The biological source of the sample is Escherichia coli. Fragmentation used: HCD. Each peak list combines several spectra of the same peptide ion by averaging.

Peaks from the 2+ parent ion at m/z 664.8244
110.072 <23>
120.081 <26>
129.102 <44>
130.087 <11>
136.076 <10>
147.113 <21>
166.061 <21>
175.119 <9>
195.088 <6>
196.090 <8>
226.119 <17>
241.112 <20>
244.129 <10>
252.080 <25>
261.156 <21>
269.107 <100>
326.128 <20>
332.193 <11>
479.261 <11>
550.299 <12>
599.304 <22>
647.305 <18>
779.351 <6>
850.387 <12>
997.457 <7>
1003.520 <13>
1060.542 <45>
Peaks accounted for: y_1 +K (147.11); y_2 +N (261.16); y_3 +A (332.19); y_4 +F (479.26); y_5 +A (550.30); y_9 (1003.52); y_10 +G (1060.54); y_11 2+ +H (599.30); b_2 +MH (269.11); b_3 +G (326.13); b_7 (779.35); b_8 +A (850.39); b_9 +F (997.46); y_1-H2O (129.10); y_1-NH3 (130.09); y_2-NH3 (244.13); a_2 (241.11); internal-HG (195.09); internal-PQ (226.12); immonium H (110.07); immonium F (120.08)
Call: MHGPQEVAFANK (99%)
Modified residues: none | Elemental formula: C58H89N17O17S | Monoisotopic mass: 1327.6343 Da | Share of listed intensity explained: 84% | Cleavages seen: 8 of 11 | From protein: Malate synthase G (glcB, P37330) | Taxon: Escherichia coli | Residues whose order the peaks leave open: P4-V7